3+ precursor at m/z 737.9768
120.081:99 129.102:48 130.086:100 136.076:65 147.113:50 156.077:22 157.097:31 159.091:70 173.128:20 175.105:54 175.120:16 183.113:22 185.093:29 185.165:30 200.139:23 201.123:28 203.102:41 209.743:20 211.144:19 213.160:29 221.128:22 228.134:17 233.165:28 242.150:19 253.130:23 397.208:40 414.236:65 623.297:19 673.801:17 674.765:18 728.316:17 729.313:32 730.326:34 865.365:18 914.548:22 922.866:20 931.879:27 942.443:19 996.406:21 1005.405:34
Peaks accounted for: 147.113: y1 | 397.208: y3 | 728.316: y6 | 942.443: y8 | 931.879: y16^2+ | 1005.405: y17^2+ | 203.102: b2 | 129.102: y1-18 | 130.086: y1-17 | 865.365: y15-18^2+ | 922.866: y16-18^2+ | 996.406: y17-18^2+ | 185.093: b2-18 | 175.105: a2 | 173.128: internal LS-28 | 183.113: internal LS-18 | 201.123: internal LS | 120.081: F immonium | 136.076: Y immonium
Best candidate: TTFDEAMADLHTLSEDSYK and a calcium ion in place of two protons (+37.947 Da), position not fixed by the fragments (prob. 40%); alternatively something unlisted (prob. 60%)
Precursor neutral mass: 2210.909 Da

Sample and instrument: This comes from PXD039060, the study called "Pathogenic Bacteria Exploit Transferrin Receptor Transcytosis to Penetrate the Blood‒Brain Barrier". The biological source of the sample is Homo sapiens. Recorded for this sample: strain: HBMEC (human brain microvascular endothelial cells). Proteins were cut into peptides with trypsin. Precursors were fragmented using HCD; instrument: Q Exactive HF.